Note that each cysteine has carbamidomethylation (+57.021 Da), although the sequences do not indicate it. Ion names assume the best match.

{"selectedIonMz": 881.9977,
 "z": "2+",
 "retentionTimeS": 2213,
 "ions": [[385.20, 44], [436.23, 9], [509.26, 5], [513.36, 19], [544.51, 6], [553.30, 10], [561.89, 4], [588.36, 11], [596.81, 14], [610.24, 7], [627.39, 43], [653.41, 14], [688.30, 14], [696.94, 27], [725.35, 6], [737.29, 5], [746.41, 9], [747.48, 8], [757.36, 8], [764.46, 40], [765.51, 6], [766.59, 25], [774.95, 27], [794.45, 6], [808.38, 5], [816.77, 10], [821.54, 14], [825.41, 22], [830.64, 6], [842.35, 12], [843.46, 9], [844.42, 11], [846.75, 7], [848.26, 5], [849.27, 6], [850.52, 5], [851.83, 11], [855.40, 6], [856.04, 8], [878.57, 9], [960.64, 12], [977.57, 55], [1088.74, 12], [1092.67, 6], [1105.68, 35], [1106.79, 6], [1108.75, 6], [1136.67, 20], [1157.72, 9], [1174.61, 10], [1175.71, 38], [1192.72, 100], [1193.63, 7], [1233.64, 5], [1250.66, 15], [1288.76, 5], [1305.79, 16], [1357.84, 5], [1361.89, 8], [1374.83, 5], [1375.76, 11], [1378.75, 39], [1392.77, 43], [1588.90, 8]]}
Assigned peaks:
385.20  y3
513.36  y4
553.30  b6-18
596.81  y10^2+
627.39  y5
653.41  y11^2+
696.94  y12^2+
746.41  y6-18 or y13^2+
764.46  y6
765.51  y6 13C
774.95  y14^2+
825.41  y15^2+
878.57  y7
960.64  y8-17
977.57  y8
1105.68  y9
1106.79  y9 13C
1136.67  b11
1174.61  y10-18
1192.72  y10
1193.63  y10 13C
1233.64  b12-17
1250.66  b12
1288.76  y11-17
1305.79  y11
1374.83  y12-18
1375.76  y12-17
1378.75  b13
1392.77  y12
1588.90  b15
Leading candidate: LTGVSISQVNHNKPLR (prob. 0.99)
Mods: none; Elemental formula: C76H131N25O23; Calculated mass: 1761.9850 Da; Precursor error: -2.3 ppm; Bonds covered: 13 of 15; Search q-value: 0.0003

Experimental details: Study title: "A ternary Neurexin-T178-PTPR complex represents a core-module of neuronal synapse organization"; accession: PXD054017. The study covers Mus musculus and Rattus norvegicus. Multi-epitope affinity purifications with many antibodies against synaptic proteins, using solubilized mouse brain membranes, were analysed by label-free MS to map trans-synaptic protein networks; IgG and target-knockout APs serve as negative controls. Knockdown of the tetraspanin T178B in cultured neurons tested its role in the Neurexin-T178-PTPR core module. The sample: material: brain membrane fraction; treatment: affinity purification with anti-TAFA2; method: Orbitrap Elite, CID top10. Proteolytic enzyme: trypsin. Fragmented by CID. Fragments were measured at unit resolution, so match them within 0.5 m/z.